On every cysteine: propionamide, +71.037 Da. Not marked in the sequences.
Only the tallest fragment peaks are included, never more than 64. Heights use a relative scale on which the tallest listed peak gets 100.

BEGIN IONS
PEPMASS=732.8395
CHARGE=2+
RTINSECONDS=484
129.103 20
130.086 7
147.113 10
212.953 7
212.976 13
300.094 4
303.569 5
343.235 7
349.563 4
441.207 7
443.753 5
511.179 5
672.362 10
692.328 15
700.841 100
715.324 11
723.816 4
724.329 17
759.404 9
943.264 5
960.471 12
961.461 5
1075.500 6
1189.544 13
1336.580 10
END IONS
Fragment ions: {"129.103": "y1-H2O", "130.086": "y1-NH3", "147.113": "y1", "343.235": "y3", "441.207": "b4-CH4SO", "672.362": "y8", "700.841": "precursor-CH4SO^2", "724.329": "precursor-NH3^2", "759.404": "y9", "960.471": "y11", "1075.500": "y12", "1189.544": "y13", "1336.580": "y14"}
Ranking: {"KM(+15.99)NDSNSSGAGGPVK": "confident, 99%"}
PTMs: oxidation on M2
Chemical formula: C57H97N19O24S
Calculated mass: 1463.6675 Da
Error: -2.1 ppm
Backbone bonds with an ion: 8 of 14
Source protein: Ras-related protein Rab-8B (RAB8B, Q2HJI8)
Position in protein: 176-190
Neutral mass: 1463.664 Da
Stretches of unproven order: S5-N6, S8-G12, P13-V14

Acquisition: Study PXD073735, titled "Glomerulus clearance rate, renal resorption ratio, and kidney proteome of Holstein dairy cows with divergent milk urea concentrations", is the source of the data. organism=Bos taurus. The study asks why Holstein dairy cows with high milk urea concentrations have lower renal clearance of urea, uric acid and creatinine. It compares renal clearance and the kidney cortex and medulla proteome of 9 high-milk-urea cows with 9 low-milk-urea cows kept on the same diet. Cleaved with trypsin. For these measurements the instrument was Q Exactive HF.